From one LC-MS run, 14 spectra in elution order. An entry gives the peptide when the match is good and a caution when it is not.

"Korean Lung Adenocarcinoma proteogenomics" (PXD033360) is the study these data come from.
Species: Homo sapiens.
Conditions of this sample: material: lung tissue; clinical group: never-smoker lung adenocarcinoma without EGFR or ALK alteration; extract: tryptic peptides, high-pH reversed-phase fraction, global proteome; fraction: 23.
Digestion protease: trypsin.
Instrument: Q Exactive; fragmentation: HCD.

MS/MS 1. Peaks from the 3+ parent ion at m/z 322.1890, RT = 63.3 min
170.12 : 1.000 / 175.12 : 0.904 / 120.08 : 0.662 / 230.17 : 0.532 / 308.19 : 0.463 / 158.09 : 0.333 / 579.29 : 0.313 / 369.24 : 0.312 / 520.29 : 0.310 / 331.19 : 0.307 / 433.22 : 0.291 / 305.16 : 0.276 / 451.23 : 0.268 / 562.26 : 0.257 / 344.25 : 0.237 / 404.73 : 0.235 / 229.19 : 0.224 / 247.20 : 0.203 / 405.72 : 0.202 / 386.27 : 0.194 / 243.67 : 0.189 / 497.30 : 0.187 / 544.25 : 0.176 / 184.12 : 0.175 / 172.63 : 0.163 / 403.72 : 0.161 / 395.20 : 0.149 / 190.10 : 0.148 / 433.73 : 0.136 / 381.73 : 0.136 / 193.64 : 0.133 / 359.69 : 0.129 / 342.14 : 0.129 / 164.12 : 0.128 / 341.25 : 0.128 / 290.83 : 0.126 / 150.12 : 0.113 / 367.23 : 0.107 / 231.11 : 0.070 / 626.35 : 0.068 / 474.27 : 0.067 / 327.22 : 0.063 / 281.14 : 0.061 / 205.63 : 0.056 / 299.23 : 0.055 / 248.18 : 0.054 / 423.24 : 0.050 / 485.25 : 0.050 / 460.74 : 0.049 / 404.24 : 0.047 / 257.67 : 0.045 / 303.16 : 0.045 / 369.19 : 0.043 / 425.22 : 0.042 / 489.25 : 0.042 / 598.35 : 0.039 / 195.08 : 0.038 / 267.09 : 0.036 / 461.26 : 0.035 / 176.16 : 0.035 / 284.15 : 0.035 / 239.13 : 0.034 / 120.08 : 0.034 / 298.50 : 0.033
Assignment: unidentified
Neutral mass: 963.545 Da

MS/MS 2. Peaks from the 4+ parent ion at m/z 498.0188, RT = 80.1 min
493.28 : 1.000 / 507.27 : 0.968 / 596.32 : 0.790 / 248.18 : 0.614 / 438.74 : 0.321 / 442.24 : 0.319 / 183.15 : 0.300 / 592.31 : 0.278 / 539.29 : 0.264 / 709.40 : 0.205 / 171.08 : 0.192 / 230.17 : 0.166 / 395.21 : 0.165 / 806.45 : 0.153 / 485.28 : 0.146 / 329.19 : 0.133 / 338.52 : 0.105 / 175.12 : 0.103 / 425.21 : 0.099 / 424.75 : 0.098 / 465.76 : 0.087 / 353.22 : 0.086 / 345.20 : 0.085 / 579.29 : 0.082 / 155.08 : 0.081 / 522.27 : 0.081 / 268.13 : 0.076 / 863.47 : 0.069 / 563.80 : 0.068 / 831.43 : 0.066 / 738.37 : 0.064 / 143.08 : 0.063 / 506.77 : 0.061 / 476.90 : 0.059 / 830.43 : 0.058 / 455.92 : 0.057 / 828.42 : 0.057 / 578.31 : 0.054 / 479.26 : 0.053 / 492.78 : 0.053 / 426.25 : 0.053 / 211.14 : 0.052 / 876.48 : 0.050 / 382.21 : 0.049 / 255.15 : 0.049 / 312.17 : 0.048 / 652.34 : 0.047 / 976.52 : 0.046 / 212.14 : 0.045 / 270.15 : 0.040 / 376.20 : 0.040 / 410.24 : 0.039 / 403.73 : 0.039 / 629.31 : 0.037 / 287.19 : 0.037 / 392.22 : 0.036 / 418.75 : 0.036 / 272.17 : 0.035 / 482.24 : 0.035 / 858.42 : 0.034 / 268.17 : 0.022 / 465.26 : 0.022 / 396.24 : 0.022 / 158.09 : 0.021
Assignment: not identified
Neutral mass: 1988.046 Da

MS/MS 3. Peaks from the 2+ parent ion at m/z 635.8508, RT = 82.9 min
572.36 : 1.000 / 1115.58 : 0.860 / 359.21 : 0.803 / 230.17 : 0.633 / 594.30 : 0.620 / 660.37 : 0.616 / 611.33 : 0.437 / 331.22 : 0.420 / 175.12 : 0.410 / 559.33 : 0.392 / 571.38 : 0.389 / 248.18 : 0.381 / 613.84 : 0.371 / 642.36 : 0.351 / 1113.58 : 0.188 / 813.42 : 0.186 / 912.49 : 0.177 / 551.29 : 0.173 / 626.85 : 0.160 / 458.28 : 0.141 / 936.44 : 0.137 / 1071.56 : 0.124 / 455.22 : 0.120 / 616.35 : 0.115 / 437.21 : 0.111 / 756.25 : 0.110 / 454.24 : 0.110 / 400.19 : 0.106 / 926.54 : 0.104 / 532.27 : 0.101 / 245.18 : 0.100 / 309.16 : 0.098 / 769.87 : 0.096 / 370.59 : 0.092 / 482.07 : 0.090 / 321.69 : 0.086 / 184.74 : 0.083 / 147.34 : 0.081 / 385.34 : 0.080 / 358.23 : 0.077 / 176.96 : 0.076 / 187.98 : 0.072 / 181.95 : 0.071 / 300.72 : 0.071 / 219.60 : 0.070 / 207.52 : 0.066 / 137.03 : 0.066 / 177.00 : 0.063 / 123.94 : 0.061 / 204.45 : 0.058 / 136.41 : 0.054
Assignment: (tmt)-EVTTPPNQR
Confidence: favoured
Neutral mass: 1269.687 Da
Peaks accounted for:
572.36 : 1.000 ? / 1115.58 : 0.860 ? / 359.21 : 0.803 b1 / 230.17 : 0.633 tag ion / 594.30 : 0.620 y5-NH3 / 660.37 : 0.616 b4 / 611.33 : 0.437 y5 / 331.22 : 0.420 a1 / 175.12 : 0.410 y1 / 559.33 : 0.392 b3 / 571.38 : 0.389 ? / 248.18 : 0.381 ? / 613.84 : 0.371 ? / 642.36 : 0.351 b4-H2O / 1113.58 : 0.188 ? / 813.42 : 0.186 y7 / 912.49 : 0.177 y8 / 551.29 : 0.173 ? / 626.85 : 0.160 prec-H2O++ / 458.28 : 0.141 b2 / 936.44 : 0.137 ? / 1071.56 : 0.124 ? / 455.22 : 0.120 ? / 616.35 : 0.115 ? / 437.21 : 0.111 int. PPNQ / 756.25 : 0.110 ? / 454.24 : 0.110 ? / 400.19 : 0.106 y3-NH3 / 926.54 : 0.104 ? / 532.27 : 0.101 ? / 245.18 : 0.100 ? / 309.16 : 0.098 int. PPN / 769.87 : 0.096 ? / 370.59 : 0.092 ? / 482.07 : 0.090 ? / 321.69 : 0.086 ? / 184.74 : 0.083 ? / 147.34 : 0.081 ? / 385.34 : 0.080 ? / 358.23 : 0.077 ? / 176.96 : 0.076 ? / 187.98 : 0.072 ? / 181.95 : 0.071 ? / 300.72 : 0.071 ? / 219.60 : 0.070 ? / 207.52 : 0.066 ? / 137.03 : 0.066 ? / 177.00 : 0.063 ? / 123.94 : 0.061 ? / 204.45 : 0.058 ? / 136.41 : 0.054 ?

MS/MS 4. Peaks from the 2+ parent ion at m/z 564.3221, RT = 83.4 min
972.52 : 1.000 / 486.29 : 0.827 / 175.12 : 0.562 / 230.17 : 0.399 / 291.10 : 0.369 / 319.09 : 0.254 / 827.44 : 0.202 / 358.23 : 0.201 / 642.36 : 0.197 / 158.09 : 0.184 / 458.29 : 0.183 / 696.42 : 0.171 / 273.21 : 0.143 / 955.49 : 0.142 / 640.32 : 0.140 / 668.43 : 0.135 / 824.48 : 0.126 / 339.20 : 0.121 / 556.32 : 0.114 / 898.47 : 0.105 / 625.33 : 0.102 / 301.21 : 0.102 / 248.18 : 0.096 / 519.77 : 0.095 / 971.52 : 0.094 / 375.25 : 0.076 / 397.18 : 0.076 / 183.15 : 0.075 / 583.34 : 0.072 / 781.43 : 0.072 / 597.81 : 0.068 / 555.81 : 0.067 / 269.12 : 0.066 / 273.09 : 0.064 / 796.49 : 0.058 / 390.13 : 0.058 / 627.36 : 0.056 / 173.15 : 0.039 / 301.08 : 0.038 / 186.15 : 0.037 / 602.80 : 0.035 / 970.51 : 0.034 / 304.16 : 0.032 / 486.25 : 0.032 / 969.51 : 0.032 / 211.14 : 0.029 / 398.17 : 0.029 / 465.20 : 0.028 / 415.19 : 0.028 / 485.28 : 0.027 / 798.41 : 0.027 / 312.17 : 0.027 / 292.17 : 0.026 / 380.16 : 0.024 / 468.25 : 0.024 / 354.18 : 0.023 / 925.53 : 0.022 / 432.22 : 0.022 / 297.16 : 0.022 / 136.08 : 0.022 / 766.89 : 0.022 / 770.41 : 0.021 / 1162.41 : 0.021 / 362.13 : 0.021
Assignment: unassigned
Neutral mass: 1126.630 Da

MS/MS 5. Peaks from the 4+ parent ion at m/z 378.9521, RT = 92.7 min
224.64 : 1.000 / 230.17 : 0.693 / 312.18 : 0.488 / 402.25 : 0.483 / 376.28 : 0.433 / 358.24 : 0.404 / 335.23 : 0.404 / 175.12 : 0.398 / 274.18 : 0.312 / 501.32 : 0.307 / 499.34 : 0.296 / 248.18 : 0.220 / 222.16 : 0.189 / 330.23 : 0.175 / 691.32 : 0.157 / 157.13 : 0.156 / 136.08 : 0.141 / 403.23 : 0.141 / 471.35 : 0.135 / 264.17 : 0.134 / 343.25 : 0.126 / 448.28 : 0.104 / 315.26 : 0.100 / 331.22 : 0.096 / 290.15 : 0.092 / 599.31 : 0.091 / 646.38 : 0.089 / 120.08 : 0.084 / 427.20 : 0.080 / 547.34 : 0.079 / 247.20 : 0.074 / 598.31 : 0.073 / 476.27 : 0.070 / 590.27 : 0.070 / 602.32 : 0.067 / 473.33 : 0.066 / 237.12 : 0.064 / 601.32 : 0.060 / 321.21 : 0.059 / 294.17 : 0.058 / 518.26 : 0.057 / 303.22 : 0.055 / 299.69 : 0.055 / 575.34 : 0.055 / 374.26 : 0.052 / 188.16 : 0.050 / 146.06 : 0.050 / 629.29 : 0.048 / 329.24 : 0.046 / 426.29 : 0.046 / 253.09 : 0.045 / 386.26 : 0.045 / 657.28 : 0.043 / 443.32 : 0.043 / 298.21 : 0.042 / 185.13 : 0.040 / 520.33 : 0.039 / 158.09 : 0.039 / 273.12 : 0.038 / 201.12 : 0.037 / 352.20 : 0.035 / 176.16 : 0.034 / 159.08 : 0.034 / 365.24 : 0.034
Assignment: unknown
Neutral mass: 1511.779 Da

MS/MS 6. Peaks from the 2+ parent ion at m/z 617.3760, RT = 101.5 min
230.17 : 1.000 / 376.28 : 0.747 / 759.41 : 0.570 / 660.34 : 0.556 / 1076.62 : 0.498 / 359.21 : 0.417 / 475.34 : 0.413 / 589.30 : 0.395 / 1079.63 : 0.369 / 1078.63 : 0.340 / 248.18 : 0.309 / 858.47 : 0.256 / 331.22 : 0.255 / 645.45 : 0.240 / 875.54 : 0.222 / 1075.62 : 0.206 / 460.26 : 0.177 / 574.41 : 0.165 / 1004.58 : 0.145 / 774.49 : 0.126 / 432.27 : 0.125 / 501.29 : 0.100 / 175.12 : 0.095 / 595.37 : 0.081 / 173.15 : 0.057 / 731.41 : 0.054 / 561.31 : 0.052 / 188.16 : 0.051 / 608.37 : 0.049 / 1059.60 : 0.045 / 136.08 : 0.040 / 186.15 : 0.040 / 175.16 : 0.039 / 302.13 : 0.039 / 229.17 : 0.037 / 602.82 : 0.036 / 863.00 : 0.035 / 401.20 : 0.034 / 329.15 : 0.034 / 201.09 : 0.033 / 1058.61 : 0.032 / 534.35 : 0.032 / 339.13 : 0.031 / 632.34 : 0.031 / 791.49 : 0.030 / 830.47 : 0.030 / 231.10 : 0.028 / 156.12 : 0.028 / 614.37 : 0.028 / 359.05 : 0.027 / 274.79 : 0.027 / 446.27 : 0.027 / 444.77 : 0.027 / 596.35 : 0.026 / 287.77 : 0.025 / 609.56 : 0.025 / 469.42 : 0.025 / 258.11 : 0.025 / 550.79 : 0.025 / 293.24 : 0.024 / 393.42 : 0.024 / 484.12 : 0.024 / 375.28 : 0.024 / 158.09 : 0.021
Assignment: (tmt)-TEEGLVK(tmt)
Confidence: outside chance
Neutral mass: 1232.737 Da
Peaks accounted for:
230.17 : 1.000 tag ion / 376.28 : 0.747 y1 / 759.41 : 0.570 b5 / 660.34 : 0.556 ? / 1076.62 : 0.498 ? / 359.21 : 0.417 ? / 475.34 : 0.413 y2 / 589.30 : 0.395 b3 / 1079.63 : 0.369 ? / 1078.63 : 0.340 ? / 248.18 : 0.309 ? / 858.47 : 0.256 b6 / 331.22 : 0.255 b1 / 645.45 : 0.240 y4 / 875.54 : 0.222 ? / 1075.62 : 0.206 ? / 460.26 : 0.177 b2 / 574.41 : 0.165 ? / 1004.58 : 0.145 ? / 774.49 : 0.126 y5 / 432.27 : 0.125 a2 / 501.29 : 0.100 ? / 175.12 : 0.095 ? / 595.37 : 0.081 ? / 173.15 : 0.057 ? / 731.41 : 0.054 a5 / 561.31 : 0.052 a3 / 188.16 : 0.051 ? / 608.37 : 0.049 prec-H2O++ / 1059.60 : 0.045 ? / 136.08 : 0.040 ? / 186.15 : 0.040 ? / 175.16 : 0.039 ? / 302.13 : 0.039 ? / 229.17 : 0.037 ? / 602.82 : 0.036 ? / 863.00 : 0.035 ? / 401.20 : 0.034 ? / 329.15 : 0.034 ? / 201.09 : 0.033 ? / 1058.61 : 0.032 ? / 534.35 : 0.032 ? / 339.13 : 0.031 ? / 632.34 : 0.031 ? / 791.49 : 0.030 ? / 830.47 : 0.030 ? / 231.10 : 0.028 ? / 156.12 : 0.028 ? / 614.37 : 0.028 ? / 359.05 : 0.027 ? / 274.79 : 0.027 ? / 446.27 : 0.027 ? / 444.77 : 0.027 ? / 596.35 : 0.026 ? / 287.77 : 0.025 ? / 609.56 : 0.025 ? / 469.42 : 0.025 ? / 258.11 : 0.025 ? / 550.79 : 0.025 ? / 293.24 : 0.024 ? / 393.42 : 0.024 ? / 484.12 : 0.024 ? / 375.28 : 0.024 ? / 158.09 : 0.021 ?

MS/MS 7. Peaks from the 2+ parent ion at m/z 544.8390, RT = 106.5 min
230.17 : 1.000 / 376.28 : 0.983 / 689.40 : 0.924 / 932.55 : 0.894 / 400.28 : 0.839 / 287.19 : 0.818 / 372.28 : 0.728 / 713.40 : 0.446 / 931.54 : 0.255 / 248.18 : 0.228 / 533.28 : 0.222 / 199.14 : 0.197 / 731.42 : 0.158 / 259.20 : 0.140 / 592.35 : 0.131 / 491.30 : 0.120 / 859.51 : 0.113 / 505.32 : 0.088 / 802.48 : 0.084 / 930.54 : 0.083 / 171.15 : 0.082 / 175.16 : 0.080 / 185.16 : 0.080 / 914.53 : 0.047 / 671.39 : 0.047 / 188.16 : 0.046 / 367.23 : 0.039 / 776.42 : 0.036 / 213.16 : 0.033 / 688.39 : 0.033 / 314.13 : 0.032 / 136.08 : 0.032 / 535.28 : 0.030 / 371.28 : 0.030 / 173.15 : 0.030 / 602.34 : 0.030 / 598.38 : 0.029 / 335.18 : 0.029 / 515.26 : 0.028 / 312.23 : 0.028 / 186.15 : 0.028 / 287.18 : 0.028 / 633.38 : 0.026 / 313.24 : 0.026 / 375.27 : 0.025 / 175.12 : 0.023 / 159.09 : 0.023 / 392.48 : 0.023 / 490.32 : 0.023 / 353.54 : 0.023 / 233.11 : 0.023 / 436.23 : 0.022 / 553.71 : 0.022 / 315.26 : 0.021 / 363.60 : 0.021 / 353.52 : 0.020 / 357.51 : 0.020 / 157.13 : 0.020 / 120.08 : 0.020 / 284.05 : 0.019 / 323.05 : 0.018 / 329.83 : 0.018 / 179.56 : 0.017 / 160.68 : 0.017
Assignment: unassigned
Neutral mass: 1087.663 Da

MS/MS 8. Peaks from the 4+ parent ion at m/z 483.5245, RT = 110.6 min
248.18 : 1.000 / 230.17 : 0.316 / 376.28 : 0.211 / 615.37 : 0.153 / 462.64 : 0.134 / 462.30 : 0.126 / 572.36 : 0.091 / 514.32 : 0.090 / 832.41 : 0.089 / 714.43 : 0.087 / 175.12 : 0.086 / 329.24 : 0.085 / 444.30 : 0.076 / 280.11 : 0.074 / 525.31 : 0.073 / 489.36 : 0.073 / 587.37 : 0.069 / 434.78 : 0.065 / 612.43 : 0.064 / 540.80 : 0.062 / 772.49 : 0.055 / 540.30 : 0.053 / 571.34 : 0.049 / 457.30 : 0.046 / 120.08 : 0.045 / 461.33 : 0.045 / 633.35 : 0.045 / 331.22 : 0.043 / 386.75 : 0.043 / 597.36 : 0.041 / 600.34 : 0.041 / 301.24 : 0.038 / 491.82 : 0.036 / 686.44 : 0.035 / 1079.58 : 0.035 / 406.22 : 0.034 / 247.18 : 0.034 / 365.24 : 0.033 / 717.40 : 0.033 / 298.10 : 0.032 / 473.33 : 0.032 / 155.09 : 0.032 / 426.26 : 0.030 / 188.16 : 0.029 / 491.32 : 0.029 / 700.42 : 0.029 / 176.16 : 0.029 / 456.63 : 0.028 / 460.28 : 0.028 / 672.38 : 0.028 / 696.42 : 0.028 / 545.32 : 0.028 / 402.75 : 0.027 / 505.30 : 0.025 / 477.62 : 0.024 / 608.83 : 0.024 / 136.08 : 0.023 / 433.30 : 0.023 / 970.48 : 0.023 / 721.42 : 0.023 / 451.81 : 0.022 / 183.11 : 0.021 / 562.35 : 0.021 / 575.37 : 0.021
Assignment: unidentified
Neutral mass: 1930.069 Da

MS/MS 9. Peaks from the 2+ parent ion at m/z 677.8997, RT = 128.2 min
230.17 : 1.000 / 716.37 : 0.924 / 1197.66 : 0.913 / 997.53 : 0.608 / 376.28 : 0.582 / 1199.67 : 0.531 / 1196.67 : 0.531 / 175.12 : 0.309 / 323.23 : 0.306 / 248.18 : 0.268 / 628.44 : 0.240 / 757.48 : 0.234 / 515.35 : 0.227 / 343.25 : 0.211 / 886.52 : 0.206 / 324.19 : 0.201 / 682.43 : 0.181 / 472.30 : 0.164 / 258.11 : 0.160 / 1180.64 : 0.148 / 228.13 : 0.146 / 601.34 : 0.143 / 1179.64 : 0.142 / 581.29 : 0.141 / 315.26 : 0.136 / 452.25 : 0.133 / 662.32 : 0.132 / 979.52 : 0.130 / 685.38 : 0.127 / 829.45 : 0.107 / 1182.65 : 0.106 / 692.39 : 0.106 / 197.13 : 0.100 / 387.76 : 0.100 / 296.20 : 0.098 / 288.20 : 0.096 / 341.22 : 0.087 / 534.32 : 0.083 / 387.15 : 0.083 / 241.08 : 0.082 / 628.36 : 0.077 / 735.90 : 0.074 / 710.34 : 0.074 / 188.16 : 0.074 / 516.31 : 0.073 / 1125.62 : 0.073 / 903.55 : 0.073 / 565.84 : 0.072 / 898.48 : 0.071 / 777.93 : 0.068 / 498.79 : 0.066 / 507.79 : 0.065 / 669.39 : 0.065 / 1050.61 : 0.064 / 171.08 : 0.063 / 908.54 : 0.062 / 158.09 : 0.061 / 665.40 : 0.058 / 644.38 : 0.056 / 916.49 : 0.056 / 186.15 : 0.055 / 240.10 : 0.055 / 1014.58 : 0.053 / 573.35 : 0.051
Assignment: no peptide assigned
Neutral mass: 1353.785 Da

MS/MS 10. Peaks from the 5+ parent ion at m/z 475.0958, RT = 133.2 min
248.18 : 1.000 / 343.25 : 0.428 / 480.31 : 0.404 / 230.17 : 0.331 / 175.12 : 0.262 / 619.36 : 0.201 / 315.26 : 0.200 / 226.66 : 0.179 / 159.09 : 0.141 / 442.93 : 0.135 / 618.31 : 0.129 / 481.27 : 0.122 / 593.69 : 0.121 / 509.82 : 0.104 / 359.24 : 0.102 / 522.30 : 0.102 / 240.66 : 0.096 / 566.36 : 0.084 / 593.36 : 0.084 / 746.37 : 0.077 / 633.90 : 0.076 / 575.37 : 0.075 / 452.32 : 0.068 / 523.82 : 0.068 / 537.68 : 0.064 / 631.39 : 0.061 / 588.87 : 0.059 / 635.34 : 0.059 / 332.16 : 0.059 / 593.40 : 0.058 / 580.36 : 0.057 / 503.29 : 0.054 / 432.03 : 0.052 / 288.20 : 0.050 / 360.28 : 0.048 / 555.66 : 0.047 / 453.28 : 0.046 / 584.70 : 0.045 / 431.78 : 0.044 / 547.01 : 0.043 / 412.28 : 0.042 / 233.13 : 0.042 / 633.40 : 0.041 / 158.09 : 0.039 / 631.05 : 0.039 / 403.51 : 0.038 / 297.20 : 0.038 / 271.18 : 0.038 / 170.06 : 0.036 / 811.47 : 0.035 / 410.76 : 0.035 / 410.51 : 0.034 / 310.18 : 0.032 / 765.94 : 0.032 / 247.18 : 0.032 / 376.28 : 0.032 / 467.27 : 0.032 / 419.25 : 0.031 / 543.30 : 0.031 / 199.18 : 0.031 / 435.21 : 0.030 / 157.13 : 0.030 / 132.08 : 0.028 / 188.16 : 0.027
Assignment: no confident match
Neutral mass: 2370.443 Da

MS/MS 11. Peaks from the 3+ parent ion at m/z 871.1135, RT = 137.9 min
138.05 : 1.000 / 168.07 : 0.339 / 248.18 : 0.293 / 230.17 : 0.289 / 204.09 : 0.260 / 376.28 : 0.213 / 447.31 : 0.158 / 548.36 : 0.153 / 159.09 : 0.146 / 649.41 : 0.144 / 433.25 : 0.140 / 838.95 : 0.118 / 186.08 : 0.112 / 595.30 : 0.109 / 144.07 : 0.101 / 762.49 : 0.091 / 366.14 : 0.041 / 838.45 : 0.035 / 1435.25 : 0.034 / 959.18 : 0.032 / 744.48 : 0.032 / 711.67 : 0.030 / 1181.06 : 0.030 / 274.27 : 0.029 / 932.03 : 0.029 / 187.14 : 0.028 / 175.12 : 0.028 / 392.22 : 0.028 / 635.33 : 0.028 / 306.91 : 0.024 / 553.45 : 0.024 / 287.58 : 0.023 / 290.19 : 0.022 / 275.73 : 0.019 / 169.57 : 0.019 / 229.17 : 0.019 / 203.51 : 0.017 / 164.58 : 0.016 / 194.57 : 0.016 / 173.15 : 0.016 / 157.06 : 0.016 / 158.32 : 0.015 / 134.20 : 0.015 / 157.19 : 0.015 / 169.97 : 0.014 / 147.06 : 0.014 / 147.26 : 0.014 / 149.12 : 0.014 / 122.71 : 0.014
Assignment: no confident match
Neutral mass: 2610.319 Da

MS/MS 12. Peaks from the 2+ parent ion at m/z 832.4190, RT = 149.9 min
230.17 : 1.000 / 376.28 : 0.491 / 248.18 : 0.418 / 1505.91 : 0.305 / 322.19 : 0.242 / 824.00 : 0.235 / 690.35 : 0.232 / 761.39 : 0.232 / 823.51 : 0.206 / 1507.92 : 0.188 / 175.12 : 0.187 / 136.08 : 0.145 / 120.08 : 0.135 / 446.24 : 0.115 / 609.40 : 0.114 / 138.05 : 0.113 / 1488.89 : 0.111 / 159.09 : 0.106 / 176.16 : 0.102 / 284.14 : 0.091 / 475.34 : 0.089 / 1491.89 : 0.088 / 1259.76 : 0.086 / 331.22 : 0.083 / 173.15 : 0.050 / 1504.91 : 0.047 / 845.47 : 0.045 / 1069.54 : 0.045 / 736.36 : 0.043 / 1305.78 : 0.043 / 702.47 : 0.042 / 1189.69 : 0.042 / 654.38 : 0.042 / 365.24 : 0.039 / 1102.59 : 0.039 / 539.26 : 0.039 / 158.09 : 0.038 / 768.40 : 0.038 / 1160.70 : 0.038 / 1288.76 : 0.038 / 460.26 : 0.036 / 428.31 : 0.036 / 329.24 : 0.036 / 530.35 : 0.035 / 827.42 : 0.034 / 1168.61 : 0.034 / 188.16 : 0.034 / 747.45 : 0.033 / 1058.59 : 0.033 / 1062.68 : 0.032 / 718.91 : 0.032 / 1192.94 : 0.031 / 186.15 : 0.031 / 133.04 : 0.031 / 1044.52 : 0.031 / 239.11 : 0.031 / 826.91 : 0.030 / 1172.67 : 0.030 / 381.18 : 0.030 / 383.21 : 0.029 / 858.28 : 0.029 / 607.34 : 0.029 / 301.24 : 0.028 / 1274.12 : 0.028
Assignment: not identified
Neutral mass: 1662.823 Da

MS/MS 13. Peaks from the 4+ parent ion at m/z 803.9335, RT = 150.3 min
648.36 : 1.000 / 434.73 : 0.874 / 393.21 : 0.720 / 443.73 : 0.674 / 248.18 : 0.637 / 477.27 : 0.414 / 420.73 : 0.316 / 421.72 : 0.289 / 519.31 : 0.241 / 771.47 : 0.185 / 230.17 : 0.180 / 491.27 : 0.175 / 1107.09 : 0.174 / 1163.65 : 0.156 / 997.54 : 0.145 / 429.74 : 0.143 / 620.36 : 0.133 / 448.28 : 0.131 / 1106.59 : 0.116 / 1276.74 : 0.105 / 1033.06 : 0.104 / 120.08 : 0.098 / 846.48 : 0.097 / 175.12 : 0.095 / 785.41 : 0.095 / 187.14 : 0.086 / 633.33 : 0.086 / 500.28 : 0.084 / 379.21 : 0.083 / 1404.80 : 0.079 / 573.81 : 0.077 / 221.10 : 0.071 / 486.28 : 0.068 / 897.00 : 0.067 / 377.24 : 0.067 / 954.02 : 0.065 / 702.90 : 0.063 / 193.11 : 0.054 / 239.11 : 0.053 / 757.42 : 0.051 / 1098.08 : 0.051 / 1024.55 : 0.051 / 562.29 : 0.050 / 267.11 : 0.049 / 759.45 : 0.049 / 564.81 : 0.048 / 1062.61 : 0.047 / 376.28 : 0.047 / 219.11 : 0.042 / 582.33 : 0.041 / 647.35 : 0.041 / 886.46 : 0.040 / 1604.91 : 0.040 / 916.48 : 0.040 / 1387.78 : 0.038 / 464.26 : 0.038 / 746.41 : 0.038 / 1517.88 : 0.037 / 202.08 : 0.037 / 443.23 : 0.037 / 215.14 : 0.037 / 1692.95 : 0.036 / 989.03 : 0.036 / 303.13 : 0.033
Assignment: unknown
Neutral mass: 3211.705 Da

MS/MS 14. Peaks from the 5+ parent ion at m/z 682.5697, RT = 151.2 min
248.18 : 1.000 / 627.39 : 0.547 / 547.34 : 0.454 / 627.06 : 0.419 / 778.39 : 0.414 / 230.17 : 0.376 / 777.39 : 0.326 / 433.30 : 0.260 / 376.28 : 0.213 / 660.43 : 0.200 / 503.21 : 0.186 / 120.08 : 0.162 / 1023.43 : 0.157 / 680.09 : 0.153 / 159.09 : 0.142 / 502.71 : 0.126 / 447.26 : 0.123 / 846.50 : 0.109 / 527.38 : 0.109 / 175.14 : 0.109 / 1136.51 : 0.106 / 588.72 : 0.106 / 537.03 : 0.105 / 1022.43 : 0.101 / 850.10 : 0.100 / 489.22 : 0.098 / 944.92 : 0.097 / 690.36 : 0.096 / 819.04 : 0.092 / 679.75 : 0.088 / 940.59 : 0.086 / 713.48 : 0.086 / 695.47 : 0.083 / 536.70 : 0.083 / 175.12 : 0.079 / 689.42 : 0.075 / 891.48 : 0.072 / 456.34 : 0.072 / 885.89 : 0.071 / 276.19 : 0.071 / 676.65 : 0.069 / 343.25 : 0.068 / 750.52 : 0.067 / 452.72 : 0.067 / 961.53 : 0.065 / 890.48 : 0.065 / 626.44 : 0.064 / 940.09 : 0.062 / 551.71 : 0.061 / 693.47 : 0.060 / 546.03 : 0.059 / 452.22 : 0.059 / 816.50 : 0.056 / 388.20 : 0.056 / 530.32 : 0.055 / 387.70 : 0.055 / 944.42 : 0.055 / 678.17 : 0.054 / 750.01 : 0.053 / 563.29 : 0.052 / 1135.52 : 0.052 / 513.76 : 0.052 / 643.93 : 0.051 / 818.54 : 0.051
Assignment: no confident match
Neutral mass: 3407.812 Da